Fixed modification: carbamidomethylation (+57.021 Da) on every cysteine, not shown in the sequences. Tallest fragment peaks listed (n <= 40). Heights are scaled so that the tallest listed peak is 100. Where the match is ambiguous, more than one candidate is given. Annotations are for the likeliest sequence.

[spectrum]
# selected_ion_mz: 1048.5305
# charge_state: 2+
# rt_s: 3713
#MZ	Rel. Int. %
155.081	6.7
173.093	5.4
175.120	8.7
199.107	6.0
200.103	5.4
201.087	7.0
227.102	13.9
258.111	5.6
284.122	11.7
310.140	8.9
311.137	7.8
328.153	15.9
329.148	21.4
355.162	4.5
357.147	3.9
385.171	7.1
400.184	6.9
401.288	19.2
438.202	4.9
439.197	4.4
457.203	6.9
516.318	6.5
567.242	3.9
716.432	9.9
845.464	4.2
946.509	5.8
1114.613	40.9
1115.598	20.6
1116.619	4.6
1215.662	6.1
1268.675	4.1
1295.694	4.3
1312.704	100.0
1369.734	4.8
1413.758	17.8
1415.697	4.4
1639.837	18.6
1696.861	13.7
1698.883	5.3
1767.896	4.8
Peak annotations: 175.120 [y1+]; 401.288 [y3+]; 516.318 [y4+]; 716.432 [y6+]; 845.464 [y7+]; 946.509 [y8+]; 1114.613 [y10+]; 1215.662 [y11+]; 1312.704 [y12+]; 1413.758 [y13+]; 1639.837 [y15+]; 1696.861 [y16+]; 1767.896 [y17+]; 201.087 [b2+]; 329.148 [b3+]; 400.184 [b4+]; 457.203 [b5+]; 1295.694 [y12-NH3+]; 311.137 [b3-H2O+]; 439.197 [b5-H2O+]; 173.093 [a2+]; 155.081 [int(GP)]; 199.107 [int(TP)]; 200.103 [int(QA)]; 227.102 [int(PE)]; 284.122 [int(GPE)]; 310.140 [int(PET-H2O)]; 328.153 [int(PET)]; 355.162 [int(AGPE)]; 385.171 [int(GPET)]
Proposed sequence: AEQAGPETPTPATETVDIIR
Certainty: confident, 99%
Chemical formula: C89H146N24O34 | Monoisotopic mass: 2095.0433 Da | Explained intensity: 87% | From protein: Endolytic murein transglycosylase (mltG, Q8CYJ8) | Precursor neutral mass: 2095.046 Da

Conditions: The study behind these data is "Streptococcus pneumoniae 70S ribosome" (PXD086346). The origin of the sample is Streptococcus pneumoniae TIGR4. The study checks for ribosomal protein bL27 and its N-terminal processing in purified 70S ribosomes of Streptococcus pneumoniae. Ribosomes from wild-type TIGR4 are compared with those from a TIGR4 mutant lacking the Prp protease, one run each. Conditions of this sample: strain: TIGR4; material: purified 70S ribosome; genotype: wild type; extract: in-gel trypsin digest, three gel slices. Proteins were digested with trypsin. Acquisition was done on Q Exactive HF.